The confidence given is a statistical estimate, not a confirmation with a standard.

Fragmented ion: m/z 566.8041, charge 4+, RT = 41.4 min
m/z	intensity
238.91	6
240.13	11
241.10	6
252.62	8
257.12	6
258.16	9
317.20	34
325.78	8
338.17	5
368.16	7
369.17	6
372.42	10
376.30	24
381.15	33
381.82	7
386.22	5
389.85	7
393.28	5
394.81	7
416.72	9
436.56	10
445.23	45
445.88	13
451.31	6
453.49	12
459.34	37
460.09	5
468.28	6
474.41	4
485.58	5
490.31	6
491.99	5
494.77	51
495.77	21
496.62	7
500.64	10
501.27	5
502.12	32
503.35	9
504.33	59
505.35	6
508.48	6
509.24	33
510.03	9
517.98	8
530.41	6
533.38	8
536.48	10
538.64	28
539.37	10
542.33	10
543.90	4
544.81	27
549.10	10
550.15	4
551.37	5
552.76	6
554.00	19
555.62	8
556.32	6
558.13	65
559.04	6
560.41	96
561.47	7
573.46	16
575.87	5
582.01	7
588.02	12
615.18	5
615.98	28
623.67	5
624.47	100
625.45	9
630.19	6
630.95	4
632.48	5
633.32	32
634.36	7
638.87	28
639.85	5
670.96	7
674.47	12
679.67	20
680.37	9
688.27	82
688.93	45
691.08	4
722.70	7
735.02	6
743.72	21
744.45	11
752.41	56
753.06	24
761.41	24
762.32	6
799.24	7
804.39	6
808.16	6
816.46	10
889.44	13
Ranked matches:
#1 [+304.2071]-AQEQQQQMAELHSK[+304.2071], probability 0.99
Mods: a TMTpro tag on the N-terminus and a TMTpro tag on K14
Theoretical neutral mass: 2263.1876 Da
Error: -0.1 ppm
Bond coverage: 10 of 13
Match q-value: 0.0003
Taxon: Homo sapiens
Neutral mass: 2263.187 Da
Order taken from the database: E10-S13
Fragment matches:
  451.31 y1
  494.77 y6(2+)
  560.41 y7(2+)
  624.47 y8(2+)
  688.27 y9(2+)
  752.41 y10(2+)
  502.12 y10(3+)
  816.46 y11(2+)
  376.30 b1
  504.33 b2
  633.32 b3
  761.41 b4
  889.44 b5
  573.46 b7(2+)
  638.87 b8(2+)
  674.47 b9(2+)
  459.34 y9(3+) or y5(2+)
  505.35 b2 isotope
  634.36 b3 isotope
  762.32 b4 isotope

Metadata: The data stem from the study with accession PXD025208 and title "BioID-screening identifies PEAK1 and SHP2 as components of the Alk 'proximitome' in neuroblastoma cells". Source organism: Homo sapiens. Sample conditions: strain: neuroblastoma cell line expressing inducible ALK-BirA*; material: cells; extract: streptavidin pull-down of biotinylated proteins. Protease: trypsin. MS instrument: Orbitrap Fusion Lumos | fragmentation: CID. Fragments were measured at unit resolution, so match them within 0.5 m/z.